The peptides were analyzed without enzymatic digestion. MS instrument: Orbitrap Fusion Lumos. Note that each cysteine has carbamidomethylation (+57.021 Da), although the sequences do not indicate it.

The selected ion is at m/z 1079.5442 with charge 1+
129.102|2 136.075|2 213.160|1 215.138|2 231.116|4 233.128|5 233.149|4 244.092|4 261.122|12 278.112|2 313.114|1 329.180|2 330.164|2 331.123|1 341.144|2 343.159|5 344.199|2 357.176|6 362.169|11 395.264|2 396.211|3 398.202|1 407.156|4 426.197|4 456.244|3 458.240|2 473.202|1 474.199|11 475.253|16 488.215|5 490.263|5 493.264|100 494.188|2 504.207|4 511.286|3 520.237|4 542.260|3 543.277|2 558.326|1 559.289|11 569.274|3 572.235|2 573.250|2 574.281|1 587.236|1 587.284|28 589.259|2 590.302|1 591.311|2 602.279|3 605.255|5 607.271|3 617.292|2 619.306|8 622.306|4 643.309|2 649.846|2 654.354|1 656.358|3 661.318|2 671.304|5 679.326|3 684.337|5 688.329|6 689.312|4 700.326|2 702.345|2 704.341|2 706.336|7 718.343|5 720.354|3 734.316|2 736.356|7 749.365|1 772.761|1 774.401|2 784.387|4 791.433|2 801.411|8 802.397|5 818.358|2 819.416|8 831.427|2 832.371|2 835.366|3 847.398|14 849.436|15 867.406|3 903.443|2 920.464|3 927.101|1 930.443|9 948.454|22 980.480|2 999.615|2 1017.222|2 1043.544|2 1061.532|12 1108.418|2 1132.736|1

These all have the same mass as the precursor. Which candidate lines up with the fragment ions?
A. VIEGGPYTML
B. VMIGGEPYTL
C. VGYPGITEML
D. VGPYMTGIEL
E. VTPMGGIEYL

VMIGGEPYTL, labeled B.

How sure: 0.99
What each peak is: 493.264 y4; 587.284 b6; 948.454 b9; 475.253 y4-18; 849.436 y8; 847.398 b8; 261.122 internal PY; 1061.532 precursor-18; 362.169 internal PYT; 559.289 a6; 930.443 b9-18; 736.356 y7; 357.176 internal IGGE; 718.343 y7-18; 684.337 b7; 233.128 internal PY-28; 231.116 b2; 622.306 y5; 244.092 internal GGE; 233.149 y2; 569.274 b6-18; 396.211 y3; 679.326 y6; 458.240 b5; 980.480 y9; 661.318 y6-18; 344.199 b3; 215.138 y2-18; 136.075 immonium Y; 341.144 internal GGEP; 831.427 y8-18